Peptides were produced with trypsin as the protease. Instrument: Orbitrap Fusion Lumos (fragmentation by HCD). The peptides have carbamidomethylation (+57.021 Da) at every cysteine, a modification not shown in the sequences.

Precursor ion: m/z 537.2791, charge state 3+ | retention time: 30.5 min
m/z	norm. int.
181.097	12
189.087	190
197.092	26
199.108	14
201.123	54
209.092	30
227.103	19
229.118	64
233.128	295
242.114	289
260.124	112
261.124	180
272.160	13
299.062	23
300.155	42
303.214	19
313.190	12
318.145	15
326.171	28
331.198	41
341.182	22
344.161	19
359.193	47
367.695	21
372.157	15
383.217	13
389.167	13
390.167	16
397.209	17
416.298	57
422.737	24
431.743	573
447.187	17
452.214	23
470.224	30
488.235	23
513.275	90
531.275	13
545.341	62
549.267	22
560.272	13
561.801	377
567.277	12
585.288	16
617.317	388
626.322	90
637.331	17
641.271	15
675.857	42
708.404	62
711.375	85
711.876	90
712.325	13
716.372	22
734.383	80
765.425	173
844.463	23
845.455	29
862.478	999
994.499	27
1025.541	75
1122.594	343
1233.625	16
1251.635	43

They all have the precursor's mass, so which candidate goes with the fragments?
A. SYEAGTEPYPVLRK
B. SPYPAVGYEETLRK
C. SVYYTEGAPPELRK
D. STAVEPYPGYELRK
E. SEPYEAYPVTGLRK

STAVEPYPGYELRK, labeled D.

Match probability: 99%
Peak assignments:
ion	m/z
y7	862.478
y7^2+	431.743
y10-18^2+	617.317
y9^2+	561.801
y9	1122.594
int. PY-28	233.128
b3-18	242.114
b2	189.087
int. PY	261.124
y6	765.425
b3	260.124
y10^2+	626.322
y8^2+	513.275
y12^2+ isotope	711.876
y12^2+	711.375
y8	1025.541
int. VE	229.118
y5	708.404
y4	545.341
y3	416.298
int. VE-28	201.123
b4	359.193
y10	1251.635
int. AVE	300.155
y11^2+	675.857
a4	331.198
int. EP-18	209.092
b5-18	470.224
y7-17	845.455
int. VEP	326.171
y7-18^2+	422.737
y7-18	844.463
b5	488.235
b4-18	341.182
int. PGYELR	716.372
int. EP	227.103
y2	303.214
int. PGYE	447.187
int. AVEP	397.209
int. EPY	390.167
b6	585.288
y10-18	1233.625
int. YPG	318.145
int. EPY-18	372.157
int. EP-28	199.108
int. TAV	272.160
p-18^3+	531.275
int. PGYEL	560.272
y6^2+	383.217
b6-18	567.277